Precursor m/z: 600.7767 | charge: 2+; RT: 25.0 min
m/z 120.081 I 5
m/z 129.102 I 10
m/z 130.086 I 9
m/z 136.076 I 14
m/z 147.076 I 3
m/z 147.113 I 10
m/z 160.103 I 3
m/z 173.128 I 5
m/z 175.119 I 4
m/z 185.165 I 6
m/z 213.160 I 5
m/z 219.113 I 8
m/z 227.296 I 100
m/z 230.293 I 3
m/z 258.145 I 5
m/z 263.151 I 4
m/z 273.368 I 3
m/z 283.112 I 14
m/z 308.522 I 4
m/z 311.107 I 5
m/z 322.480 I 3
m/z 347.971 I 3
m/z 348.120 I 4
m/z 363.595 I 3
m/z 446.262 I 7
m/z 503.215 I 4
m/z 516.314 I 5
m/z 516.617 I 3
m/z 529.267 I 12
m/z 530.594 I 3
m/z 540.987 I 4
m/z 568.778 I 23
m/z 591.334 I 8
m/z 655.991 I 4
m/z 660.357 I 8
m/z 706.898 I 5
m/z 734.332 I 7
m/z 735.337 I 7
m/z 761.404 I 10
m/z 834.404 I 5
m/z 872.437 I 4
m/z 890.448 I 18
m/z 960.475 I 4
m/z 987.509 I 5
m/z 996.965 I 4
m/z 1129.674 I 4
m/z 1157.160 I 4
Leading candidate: M[+15.9949]YETVDEGLK (prob. 0.99)
Modifications: oxidation on M1
Mass error: +0.7 ppm
Backbone bonds with an ion: 5 of 9
Protein match: Protein O-glucosyltransferase 3 (POGLUT3, Q7Z4H8)
Protein positions: 106-115
Species: Homo sapiens
Observed mass: 1199.539 Da
Peak assignments: 129.102: y1-H2O, 130.086: y1-NH3, 136.076: immonium Y, 147.113: y1, 283.112: a2, 311.107: b2, 446.262: y4, 568.778: precursor-CH4SO++, 660.357: y6, 761.404: y7, 872.437: y8-H2O, 890.448: y8

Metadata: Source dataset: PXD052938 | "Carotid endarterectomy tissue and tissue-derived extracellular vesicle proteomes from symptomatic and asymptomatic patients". Sampled organism(s): Homo sapiens. Digestion of the proteins employed trypsin. Spectra were recorded on Orbitrap Exploris 480 using HCD fragmentation.